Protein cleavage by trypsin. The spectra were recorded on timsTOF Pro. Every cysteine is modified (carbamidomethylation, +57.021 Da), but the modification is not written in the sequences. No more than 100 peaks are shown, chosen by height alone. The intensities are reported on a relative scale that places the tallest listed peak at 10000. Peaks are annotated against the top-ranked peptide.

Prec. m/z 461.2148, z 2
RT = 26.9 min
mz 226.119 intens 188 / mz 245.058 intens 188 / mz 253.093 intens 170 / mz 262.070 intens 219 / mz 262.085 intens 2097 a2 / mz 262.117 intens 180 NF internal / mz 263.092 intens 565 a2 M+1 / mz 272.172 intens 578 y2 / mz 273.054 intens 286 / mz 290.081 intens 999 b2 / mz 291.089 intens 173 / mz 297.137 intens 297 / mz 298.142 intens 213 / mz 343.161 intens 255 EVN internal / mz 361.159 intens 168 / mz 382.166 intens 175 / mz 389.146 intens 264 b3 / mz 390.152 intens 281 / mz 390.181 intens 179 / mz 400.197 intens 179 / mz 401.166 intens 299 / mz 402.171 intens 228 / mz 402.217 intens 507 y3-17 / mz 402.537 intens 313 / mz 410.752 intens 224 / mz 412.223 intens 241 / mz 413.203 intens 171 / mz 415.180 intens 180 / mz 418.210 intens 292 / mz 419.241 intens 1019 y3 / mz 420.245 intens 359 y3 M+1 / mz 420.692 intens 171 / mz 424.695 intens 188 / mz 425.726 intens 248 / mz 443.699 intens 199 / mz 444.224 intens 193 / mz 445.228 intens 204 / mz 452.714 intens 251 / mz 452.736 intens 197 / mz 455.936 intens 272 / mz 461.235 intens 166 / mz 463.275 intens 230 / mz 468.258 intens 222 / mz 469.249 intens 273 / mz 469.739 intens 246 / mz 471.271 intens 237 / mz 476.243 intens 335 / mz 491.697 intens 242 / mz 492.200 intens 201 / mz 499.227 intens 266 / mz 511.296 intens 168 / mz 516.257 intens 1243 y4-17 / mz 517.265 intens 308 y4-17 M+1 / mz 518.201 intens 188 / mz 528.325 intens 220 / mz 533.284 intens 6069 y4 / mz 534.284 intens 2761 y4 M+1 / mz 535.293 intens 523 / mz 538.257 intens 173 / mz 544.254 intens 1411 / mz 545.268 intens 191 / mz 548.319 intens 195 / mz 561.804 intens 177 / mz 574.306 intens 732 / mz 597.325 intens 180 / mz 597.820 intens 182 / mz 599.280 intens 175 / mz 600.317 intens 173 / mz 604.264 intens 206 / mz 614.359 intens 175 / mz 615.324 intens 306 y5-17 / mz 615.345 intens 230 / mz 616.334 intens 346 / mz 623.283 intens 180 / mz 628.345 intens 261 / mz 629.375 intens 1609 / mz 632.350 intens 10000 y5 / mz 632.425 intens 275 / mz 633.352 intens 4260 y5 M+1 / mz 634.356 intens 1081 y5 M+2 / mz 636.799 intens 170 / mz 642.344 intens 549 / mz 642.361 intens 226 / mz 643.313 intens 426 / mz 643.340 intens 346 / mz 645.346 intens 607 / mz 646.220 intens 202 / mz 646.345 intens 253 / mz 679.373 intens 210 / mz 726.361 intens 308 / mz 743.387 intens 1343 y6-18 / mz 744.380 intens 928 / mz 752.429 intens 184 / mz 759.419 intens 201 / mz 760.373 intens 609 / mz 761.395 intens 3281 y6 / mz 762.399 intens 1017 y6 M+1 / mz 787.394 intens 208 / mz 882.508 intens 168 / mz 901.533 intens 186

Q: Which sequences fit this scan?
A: CEVNFPR
Probability: 99%